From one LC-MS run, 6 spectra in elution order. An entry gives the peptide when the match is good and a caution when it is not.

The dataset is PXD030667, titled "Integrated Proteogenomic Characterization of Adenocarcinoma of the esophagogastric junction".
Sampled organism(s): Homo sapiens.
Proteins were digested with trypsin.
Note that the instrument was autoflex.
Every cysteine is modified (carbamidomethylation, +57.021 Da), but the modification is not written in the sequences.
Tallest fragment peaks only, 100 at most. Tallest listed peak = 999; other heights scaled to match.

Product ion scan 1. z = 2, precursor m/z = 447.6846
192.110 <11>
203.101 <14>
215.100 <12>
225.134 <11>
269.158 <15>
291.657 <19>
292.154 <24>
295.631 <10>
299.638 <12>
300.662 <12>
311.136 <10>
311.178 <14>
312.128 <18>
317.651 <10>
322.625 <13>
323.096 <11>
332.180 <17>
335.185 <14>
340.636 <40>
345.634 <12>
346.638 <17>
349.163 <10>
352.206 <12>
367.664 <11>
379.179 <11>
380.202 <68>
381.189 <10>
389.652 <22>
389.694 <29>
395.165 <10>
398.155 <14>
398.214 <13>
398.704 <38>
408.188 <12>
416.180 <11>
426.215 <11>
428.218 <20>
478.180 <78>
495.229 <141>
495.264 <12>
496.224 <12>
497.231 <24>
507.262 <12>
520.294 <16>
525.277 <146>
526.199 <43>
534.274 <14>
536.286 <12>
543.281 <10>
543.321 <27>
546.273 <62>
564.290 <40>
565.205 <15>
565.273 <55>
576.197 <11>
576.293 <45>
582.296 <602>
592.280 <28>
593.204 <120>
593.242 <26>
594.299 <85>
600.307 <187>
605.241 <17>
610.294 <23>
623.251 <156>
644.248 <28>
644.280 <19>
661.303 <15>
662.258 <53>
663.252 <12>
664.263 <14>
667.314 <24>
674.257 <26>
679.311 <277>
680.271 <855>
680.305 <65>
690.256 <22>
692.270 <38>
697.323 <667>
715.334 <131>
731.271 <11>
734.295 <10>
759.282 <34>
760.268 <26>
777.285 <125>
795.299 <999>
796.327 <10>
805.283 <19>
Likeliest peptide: VDGPRS[Phospho]PS
Conf.: 99%
PTMs: phosphorylation on S6 | Theoretical neutral mass: 893.3644 Da | Precursor mass error: -10.9 ppm | Termini: one end was not made by the enzyme
Interpreted peaks: y2 = 203.101 | b2 = 215.100 | int GPR = 311.178 | y5 2+ = 312.128 | y6 2+ = 340.636 | b6 2+ = 346.638 | y7-H3PO4 2+ = 349.163 | b7 2+ = 395.165 | y7 2+ = 398.155 | parent-H3PO4 2+ = 398.704 | y4-H3PO4 = 428.218 | int GPRS[Phospho] = 478.180 | b5-H2O = 507.262 | b5 = 525.277 | y4 = 526.199 | y6-H3PO4 = 582.296 | b6-H3PO4 = 594.299 | y5-H2O = 605.241 | y5 = 623.251 | y6-H2O = 662.258 | y6-NH3 = 663.252 | b6-H2O = 674.257 | y6 = 680.271 | b6 = 692.270 | y7-H3PO4 = 697.323 | y7-H2O = 777.285 | y7 = 795.299

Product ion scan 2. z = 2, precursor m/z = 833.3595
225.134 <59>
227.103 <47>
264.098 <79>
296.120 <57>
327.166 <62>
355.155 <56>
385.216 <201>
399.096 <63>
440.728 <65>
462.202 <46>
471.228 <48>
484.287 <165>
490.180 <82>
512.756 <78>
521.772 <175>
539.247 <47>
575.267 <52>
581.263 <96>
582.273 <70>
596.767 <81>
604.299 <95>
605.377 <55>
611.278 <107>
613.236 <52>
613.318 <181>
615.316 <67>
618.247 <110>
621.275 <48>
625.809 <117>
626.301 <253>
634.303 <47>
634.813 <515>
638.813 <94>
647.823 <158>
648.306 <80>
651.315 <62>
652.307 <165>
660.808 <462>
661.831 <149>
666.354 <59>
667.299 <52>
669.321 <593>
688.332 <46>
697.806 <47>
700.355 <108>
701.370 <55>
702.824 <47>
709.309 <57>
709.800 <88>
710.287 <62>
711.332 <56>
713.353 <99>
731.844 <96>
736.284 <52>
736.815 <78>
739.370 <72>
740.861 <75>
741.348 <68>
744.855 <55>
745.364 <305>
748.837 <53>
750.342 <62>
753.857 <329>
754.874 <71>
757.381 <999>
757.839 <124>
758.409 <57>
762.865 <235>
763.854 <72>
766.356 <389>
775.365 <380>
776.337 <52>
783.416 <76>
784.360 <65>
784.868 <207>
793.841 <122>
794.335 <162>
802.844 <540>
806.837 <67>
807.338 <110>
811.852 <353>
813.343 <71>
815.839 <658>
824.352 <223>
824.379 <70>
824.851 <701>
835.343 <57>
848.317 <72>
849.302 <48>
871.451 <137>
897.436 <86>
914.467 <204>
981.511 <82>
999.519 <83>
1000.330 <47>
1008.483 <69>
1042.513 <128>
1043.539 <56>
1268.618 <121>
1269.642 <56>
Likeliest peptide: ET[Phospho]SPEQ[Deamidated]RGSEVHTK
Conf.: 30%
Interpreted peaks: y3 = 385.216 | y4 = 484.287 | y9-H2O 2+ = 512.756 | y9 2+ = 521.772 | y11-H2O 2+ = 625.809 | y11-NH3 2+ = 626.301 | y11 2+ = 634.813 | y12-H2O 2+ = 669.321 | y6 = 700.355 | y7-H2O = 739.370 | y7 = 757.381 | parent-H3PO4 2+ = 784.360 | parent-H2O 2+ = 824.352 | parent-NH3 2+ = 824.851 | y9 = 1042.513 | y11 = 1268.618

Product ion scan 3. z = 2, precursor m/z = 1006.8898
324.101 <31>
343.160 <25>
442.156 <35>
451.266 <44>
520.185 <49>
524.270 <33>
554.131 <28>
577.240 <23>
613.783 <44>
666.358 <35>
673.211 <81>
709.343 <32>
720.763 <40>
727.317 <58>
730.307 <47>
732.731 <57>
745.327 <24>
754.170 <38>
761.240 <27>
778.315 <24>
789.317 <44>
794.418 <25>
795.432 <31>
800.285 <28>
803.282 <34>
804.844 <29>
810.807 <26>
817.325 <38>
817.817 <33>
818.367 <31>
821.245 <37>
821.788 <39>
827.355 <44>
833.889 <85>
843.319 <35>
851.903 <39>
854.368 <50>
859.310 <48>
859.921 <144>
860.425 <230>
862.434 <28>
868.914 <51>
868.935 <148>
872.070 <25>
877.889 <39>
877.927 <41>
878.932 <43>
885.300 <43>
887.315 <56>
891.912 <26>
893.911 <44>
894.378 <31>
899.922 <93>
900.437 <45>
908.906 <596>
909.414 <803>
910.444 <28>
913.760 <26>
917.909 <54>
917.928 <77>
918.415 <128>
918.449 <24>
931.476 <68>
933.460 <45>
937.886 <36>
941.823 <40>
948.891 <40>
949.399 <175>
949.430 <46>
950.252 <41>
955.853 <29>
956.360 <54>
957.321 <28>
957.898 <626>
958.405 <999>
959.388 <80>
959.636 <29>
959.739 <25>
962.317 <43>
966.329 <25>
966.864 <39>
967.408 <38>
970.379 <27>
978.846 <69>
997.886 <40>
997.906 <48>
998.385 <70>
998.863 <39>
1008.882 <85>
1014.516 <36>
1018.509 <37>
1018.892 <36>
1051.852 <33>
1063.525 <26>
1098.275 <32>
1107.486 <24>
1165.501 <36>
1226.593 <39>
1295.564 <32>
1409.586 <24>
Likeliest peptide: RS[Phospho]S[Phospho]LS[Phospho]SHSHQSQIYR
Conf.: 30%
Also possible: RS[Phospho]S[Phospho]LSSHS[Phospho]HQSQIYR (prob. 30%); RS[Phospho]S[Phospho]LSS[Phospho]HSHQSQIYR (prob. 5%)
Interpreted peaks, taking the likeliest candidate: y3 = 451.266 | y5 = 666.358 | b5-H3PO4 = 673.211 | b5-NH3 = 754.170 | b13-H3PO4 2+ = 789.317 | y6 = 794.418 | y7 = 931.476 | parent-H3PO4 2+ = 957.898 | parent-H3PO4 2+ isotope = 958.405 | parent-H2O 2+ = 997.886 | parent-NH3 2+ = 998.385 | y8 = 1018.509 | y11 = 1409.586

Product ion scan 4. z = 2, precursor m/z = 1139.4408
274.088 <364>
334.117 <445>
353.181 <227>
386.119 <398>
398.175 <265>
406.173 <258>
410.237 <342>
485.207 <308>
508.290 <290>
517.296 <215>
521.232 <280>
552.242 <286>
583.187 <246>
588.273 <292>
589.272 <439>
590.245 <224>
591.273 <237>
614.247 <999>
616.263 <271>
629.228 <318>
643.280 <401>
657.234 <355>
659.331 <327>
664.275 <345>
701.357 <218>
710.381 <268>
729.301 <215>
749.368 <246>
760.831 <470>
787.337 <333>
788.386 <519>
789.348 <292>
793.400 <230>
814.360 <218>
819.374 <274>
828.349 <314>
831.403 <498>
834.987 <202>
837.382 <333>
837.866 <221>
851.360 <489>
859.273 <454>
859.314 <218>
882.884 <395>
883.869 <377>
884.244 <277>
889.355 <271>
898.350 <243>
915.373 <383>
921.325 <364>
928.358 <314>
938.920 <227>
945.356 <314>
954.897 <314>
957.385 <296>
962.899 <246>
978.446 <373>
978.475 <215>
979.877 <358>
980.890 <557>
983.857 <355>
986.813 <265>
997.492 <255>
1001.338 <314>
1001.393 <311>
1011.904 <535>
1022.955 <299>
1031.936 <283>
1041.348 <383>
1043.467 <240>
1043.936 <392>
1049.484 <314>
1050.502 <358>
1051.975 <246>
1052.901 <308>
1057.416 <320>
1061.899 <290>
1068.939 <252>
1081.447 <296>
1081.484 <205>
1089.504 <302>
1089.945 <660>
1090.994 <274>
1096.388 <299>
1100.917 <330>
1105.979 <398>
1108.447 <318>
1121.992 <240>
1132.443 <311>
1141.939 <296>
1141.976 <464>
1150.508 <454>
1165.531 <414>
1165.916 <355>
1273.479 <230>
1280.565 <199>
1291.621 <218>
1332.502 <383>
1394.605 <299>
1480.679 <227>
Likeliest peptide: ASWAS[Phospho]EN[Deamidated]GETDAEGTQM[Oxidation]TPAK
Conf.: 35%
Also possible: AS[Phospho]WASENGETDAEGTQM[Oxidation]TPAK isolated at M+1 (prob. 10%); ASWAS[Phospho]ENGETDAEGTQM[Oxidation]TPAK isolated at M+1 (prob. 5%)
Interpreted peaks, taking the likeliest candidate: b4-H2O = 398.175 | b5-H3PO4 = 485.207 | b5 = 583.187 | b6-H3PO4 = 614.247 | y8-H2O = 831.403 | y9 = 978.446 | y10 = 1049.484 | y13 = 1394.605

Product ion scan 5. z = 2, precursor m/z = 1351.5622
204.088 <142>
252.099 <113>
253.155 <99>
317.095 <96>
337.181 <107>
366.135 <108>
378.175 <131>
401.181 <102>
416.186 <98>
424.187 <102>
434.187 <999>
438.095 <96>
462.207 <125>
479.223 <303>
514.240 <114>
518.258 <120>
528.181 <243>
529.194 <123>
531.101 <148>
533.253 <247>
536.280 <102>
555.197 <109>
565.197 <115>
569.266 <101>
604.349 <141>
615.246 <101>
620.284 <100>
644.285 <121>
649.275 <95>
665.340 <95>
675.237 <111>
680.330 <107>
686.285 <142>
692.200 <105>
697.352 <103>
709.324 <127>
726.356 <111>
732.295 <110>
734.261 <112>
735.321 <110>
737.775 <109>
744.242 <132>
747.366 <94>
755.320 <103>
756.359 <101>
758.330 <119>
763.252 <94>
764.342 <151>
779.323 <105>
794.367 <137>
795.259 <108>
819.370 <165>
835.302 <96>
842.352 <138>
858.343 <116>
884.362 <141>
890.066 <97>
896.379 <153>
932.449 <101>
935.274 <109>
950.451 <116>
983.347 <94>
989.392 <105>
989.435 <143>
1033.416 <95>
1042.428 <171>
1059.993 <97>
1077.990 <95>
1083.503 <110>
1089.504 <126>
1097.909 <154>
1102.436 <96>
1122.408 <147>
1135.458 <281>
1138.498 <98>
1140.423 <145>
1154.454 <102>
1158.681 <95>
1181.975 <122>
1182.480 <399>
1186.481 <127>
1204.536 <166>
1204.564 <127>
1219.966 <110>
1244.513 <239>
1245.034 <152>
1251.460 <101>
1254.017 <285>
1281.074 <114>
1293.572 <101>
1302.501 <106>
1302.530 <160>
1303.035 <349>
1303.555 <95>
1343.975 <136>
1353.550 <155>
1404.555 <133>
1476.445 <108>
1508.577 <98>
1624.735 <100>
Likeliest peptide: EDKSPSEES[Phospho]APTTSPESVSGSVPSSGS
Conf.: 40%
Also possible: EDKS[Phospho]PSEESAPTTSPESVSGSVPSSGS (prob. 20%); EDKSPSEESAPTTS[Phospho]PESVSGSVPSSGS (prob. 10%); EDKSPS[Phospho]EESAPTTSPESVSGSVPSSGS (prob. 10%)
Interpreted peaks, taking the likeliest candidate: y5 = 434.187 | y6 = 533.253 | y7 = 620.284 | b6 = 644.285 | b7-H2O = 755.320 | y9 = 764.342 | b8-H2O = 884.362 | y11-H2O = 932.449 | y11 = 950.451 | b20-NH3 2+ = 1033.416 | b10-H3PO4 = 1042.428 | b10-H2O = 1122.408 | b10 = 1140.423 | b14-H2O = 1508.577

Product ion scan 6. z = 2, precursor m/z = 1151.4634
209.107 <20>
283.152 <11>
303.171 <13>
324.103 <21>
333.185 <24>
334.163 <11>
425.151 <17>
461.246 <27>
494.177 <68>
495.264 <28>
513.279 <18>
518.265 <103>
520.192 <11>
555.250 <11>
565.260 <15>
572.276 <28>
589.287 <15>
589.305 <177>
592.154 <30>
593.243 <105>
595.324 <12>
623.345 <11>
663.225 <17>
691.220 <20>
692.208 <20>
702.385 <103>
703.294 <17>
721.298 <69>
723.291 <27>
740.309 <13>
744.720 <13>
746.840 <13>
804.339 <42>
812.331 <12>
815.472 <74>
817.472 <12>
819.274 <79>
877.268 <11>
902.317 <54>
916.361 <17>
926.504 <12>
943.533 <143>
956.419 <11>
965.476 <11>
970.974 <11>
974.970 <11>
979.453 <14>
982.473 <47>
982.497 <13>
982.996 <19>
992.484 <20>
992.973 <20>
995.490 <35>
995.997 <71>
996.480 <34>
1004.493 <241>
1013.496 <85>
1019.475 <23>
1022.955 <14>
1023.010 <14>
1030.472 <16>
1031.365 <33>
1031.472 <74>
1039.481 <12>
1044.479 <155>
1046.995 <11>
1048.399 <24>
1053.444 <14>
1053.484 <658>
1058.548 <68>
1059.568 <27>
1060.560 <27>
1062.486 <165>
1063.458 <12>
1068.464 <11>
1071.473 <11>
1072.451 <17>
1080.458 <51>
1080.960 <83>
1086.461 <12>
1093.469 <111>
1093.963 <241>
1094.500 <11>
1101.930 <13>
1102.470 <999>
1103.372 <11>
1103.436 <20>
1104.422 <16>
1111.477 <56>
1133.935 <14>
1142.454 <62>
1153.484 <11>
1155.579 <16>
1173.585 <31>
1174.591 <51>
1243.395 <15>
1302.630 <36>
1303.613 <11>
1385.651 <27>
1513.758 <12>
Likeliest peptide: S[Phospho]RTS[Phospho]VQT[Phospho]EDDQLIAGQSAR
Conf.: 65%
Also possible: S[Phospho]RT[Phospho]SVQT[Phospho]EDDQLIAGQSAR (prob. 10%); SRT[Phospho]S[Phospho]VQT[Phospho]EDDQLIAGQSAR (prob. 5%)
Interpreted peaks, taking the likeliest candidate: b2 = 324.103 | y3 = 333.185 | b3 = 425.151 | y4 = 461.246 | b4-H3PO4 = 494.177 | y5 = 518.265 | y6-NH3 = 572.276 | y6 = 589.305 | b4 = 592.154 | b5-H3PO4 = 593.243 | a5 = 663.225 | b5 = 691.220 | y7 = 702.385 | b6-H3PO4 = 721.298 | y8 = 815.472 | b6 = 819.274 | b7-H3PO4 = 902.317 | y9-NH3 = 926.504 | y9 = 943.533 | b8-H3PO4 = 1031.365 | y10 = 1058.548 | parent-H3PO4 2+ = 1102.470 | parent-H2O 2+ = 1142.454 | y11-H2O = 1155.579 | y11 = 1173.585 | y12 = 1302.630 | y13-H3PO4 = 1385.651